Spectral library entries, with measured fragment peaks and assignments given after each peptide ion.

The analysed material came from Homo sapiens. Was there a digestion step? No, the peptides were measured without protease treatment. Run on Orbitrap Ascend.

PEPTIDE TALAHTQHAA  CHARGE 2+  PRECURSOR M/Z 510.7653
110.071 | 62 [Imm-H]; 129.102 | 16; 135.028 | 10; 145.097 | 21 [a2];
157.134 | 7; 161.093 | 10 [y2]; 173.092 | 7 [b2]; 185.129 | 8;
193.082 | 6; 235.119 | 51; 286.176 | 7 [b3]; 298.152 | 7 [y3];
332.664 | 9 [y6++]; 339.191 | 7; 344.682 | 6; 345.205 | 6;
356.698 | 7; 380.198 | 7; 394.184 | 8; 395.733 | 5;
396.212 | 11; 398.240 | 10; 399.177 | 5; 416.726 | 22;
417.254 | 10; 421.721 | 7 [b8-H2O++]; 422.246 | 13; 431.253 | 30;
442.764 | 42; 443.717 | 15; 445.748 | 7; 452.245 | 9;
452.775 | 11; 457.238 | 7 [b9-H2O++]; 457.727 | 6 [b9-NH3++]; 457.765 | 28;
460.242 | 8 [y9++]; 466.241 | 21 [b9++]; 466.772 | 42; 475.250 | 7;
478.280 | 19; 478.771 | 8; 493.256 | 8; 502.290 | 100;
527.258 | 15 [y5]; 575.268 | 9; 587.263 | 7; 646.303 | 11 [y6-H2O];
659.373 | 17; 664.318 | 15 [y6]; 688.348 | 8; 692.339 | 7;
698.418 | 7; 723.380 | 11 [b7]; 724.437 | 22; 735.356 | 18 [y7];
748.408 | 11; 787.467 | 29; 795.474 | 24; 848.437 | 37 [y8];
860.434 | 48 [b8]; 861.491 | 11; 884.525 | 53; 887.430 | 25
ID confidence: almost certain, 99%

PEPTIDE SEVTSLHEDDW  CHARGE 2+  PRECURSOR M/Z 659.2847
110.071 | 33 [Imm-H]; 120.081 | 10; 126.055 | 16; 136.076 | 32;
154.050 | 10; 159.092 | 14 [Imm-W]; 171.077 | 15; 182.081 | 26;
188.071 | 40; 189.087 | 72 [a2]; 193.097 | 10; 195.077 | 10;
201.124 | 10; 205.097 | 11 [y1]; 212.103 | 13; 217.082 | 85 [b2];
230.113 | 20; 237.135 | 12; 239.102 | 15; 241.082 | 12;
242.150 | 18; 258.109 | 25; 267.109 | 32; 309.181 | 16;
316.152 | 10 [b3]; 353.182 | 12; 354.165 | 15; 366.177 | 19;
371.192 | 18; 382.137 | 12 [internal-HED]; 439.230 | 9 [internal-TSLH]; 479.187 | 25;
481.240 | 17; 482.224 | 18; 497.162 | 11 [internal-HEDD]; 568.274 | 10;
594.327 | 15; 595.310 | 11; 606.253 | 48; 650.327 | 13;
693.393 | 39; 701.254 | 40 [y5]; 705.320 | 40; 798.329 | 28;
814.340 | 13 [y6]; 818.404 | 38; 830.451 | 26; 897.393 | 26;
901.368 | 40 [y7]; 929.436 | 29; 946.471 | 13; 959.494 | 32;
960.485 | 15; 984.406 | 14 [y8-H2O]; 1002.417 | 100 [y8]; 1059.552 | 38;
1083.473 | 14 [y9-H2O]; 1099.551 | 10; 1101.486 | 90 [y9]; 1113.472 | 43 [b10];
1117.564 | 29; 1118.549 | 11; 1280.626 | 18; 1298.644 | 97
ID confidence: almost certain, 99%

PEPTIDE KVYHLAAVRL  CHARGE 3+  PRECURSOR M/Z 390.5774
110.071 | 33 [Imm-H]; 118.123 | 21; 120.081 | 55; 121.011 | 5;
121.019 | 7; 121.026 | 13; 121.043 | 7; 121.065 | 8;
129.102 | 18; 132.102 | 17 [y1]; 149.023 | 27; 151.075 | 6;
155.070 | 6; 169.086 | 6; 173.092 | 8; 183.077 | 5;
183.149 | 7; 203.104 | 8; 221.140 | 6; 223.096 | 6;
223.156 | 6; 231.113 | 35; 243.154 | 7; 251.150 | 8;
259.122 | 8; 264.650 | 7 [b4++]; 271.144 | 18; 273.134 | 8;
301.127 | 18; 309.169 | 6; 315.195 | 17; 319.154 | 9;
331.165 | 11; 332.084 | 21; 333.705 | 5; 337.108 | 6;
337.166 | 15; 345.134 | 9; 345.226 | 9; 355.119 | 13;
371.738 | 25; 372.151 | 8; 373.129 | 14; 373.166 | 7;
374.208 | 6 [b3-NH3]; 387.272 | 5 [y3]; 400.198 | 12 [internal-VYH]; 416.262 | 23;
428.192 | 12; 429.251 | 15; 458.309 | 38 [y4]; 480.252 | 11;
483.271 | 31; 485.794 | 12; 511.267 | 25 [b4-NH3]; 528.293 | 31 [b4];
529.346 | 100 [y5]; 541.309 | 7; 550.315 | 10; 642.430 | 42 [y6];
709.342 | 9; 779.488 | 14 [y7]; 1039.607 | 13; 1170.231 | 22
ID confidence: almost certain, 99%

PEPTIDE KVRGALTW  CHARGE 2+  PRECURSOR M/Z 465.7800
120.081 | 33; 129.102 | 8; 135.035 | 7; 136.076 | 20;
146.060 | 4; 159.092 | 9 [Imm-W]; 165.055 | 6; 169.134 | 4;
182.081 | 18; 183.149 | 6; 188.071 | 64; 203.139 | 7;
205.097 | 16 [y1]; 235.144 | 19; 254.162 | 4; 263.139 | 8;
277.837 | 10; 278.671 | 4; 288.134 | 6 [y2-H2O]; 299.215 | 7;
306.146 | 16 [y2]; 307.169 | 5; 341.195 | 4; 341.698 | 8;
347.179 | 5; 363.733 | 7 [b7++]; 371.204 | 5; 383.216 | 6;
391.701 | 6; 401.229 | 5; 415.227 | 9; 421.207 | 4;
472.795 | 8; 483.834 | 5; 512.331 | 4 [b5]; 529.246 | 10;
562.310 | 16; 582.288 | 5; 584.329 | 5; 597.419 | 16 [a6];
608.389 | 6 [b6-NH3]; 612.326 | 100; 620.304 | 9; 625.418 | 25 [b6];
682.432 | 4; 685.347 | 9; 698.472 | 24 [a7]; 703.389 | 5 [y6];
708.453 | 36 [b7-H2O]; 709.377 | 62; 715.391 | 8; 720.370 | 7;
726.466 | 18 [b7]; 732.390 | 5; 733.392 | 23; 764.419 | 57;
782.401 | 18; 802.465 | 10 [y7]; 830.448 | 67; 841.422 | 5;
859.489 | 25; 895.069 | 5; 912.540 | 22; 972.578 | 45
ID confidence: almost certain, 98%